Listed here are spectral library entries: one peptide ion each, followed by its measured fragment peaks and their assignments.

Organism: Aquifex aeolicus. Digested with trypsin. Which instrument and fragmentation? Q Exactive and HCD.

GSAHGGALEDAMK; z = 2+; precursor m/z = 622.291
(1099.490,77) (1097.468,156)[b12] (1085.701,65) (1028.483,163)[y10] (966.424,495)[b11]
(948.415,69)[b11-H2O] (938.431,75)[a11] (905.650,67) (895.394,317)[b10] (891.423,1000)[y9]
(834.403,193)[y8] (780.364,116)[b9] (777.384,61)[y7] (751.338,108) (698.342,66)
(680.293,93) (651.315,127)[b8] (613.286,209)[precursor-H2O++] (605.337,263) (593.260,107)[y5]
(570.332,64) (550.265,162)[y11++] (538.236,129)[b7] (532.750,84) (514.745,728)[y10++]
(496.630,60) (483.705,57) (482.109,55) (464.217,93)[y4] (410.178,109)[b5]
(381.214,169) (364.535,66) (353.156,274)[b4] (349.191,247)[y3] (348.153,58)
(330.179,66) (325.163,421)[a4] (307.151,76) (303.163,56) (294.181,143)
(278.154,260)[y2] (246.180,56) (228.172,50) (209.102,71)[internal AH] (207.113,106)
(198.087,54)[b3-H2O] (195.088,128)[internal HG] (187.658,46) (187.145,50) (175.119,191)
(158.092,53) (150.067,52)
Reliability: almost certain

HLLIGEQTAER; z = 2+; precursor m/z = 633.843
(1129.628,211)[y10] (1115.767,79) (1020.777,79) (1016.534,1000)[y9] (1005.518,155)
(903.452,310)[y8] (897.361,92) (876.480,270) (790.368,376)[y7] (747.440,334)
(737.333,87) (735.723,94) (646.398,82) (616.295,92) (604.307,126)[y5]
(545.345,106) (364.234,171)[b3] (358.177,72) (346.224,258)[b3-H2O] (262.086,138)
(251.151,730)[b2] (245.096,119) (244.092,86) (223.155,455)[a2] (175.119,274)[y1]
Reliability: almost certain